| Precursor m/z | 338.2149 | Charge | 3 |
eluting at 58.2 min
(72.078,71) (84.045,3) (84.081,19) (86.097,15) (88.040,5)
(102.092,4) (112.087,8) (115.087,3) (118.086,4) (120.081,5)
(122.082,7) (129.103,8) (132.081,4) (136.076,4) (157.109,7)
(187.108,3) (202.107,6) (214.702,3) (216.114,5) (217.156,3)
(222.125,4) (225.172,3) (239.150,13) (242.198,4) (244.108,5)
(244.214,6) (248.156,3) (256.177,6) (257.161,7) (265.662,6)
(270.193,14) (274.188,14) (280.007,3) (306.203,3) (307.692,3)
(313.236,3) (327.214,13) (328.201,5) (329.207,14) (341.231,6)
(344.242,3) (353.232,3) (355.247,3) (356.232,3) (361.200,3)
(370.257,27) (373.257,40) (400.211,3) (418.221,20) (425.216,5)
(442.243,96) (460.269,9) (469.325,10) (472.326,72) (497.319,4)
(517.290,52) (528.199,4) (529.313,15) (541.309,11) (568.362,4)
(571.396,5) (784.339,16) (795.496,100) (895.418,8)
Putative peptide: RLGDVVRVV (secure)
Modified residues: none | Theoretical neutral mass: 1011.6189 Da | Error: +3.9 ppm | Share of listed intensity explained: 37% | Bonds covered: 7 of 8 | Source protein: GH3 domain-containing protein (GHDC, Q8N2G8) | Protein positions: 363-371 | Precursor neutral mass: 1011.623 Da | Stretches of unproven order: R1-L2
Explained peaks:
  118.086 y1
  217.156 y2
  373.257 y3
  472.326 y4
  571.396 y5
  270.193 b2
  327.214 b3
  442.243 b4
  541.309 b5
  355.247 y3-H2O
  356.232 y3-NH3
  425.216 b4-NH3
  242.198 a2
  256.177 internal-VR
  86.097 Imm-L/I
  88.040 Imm-D
  112.087 Imm-R-NH3
Another precursor seems to contribute: RLAGVGWRV (3+, m/z 338.54): y2 274.188, b3 341.231, y3 460.269, b5 497.319, y4 517.290

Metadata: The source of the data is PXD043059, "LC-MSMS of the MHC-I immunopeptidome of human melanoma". Derived from Homo sapiens. Recorded for this sample: extract: MHC class I immunoprecipitated peptides. Proteolytic digestion was not part of the sample preparation. Instrument | orbitrap.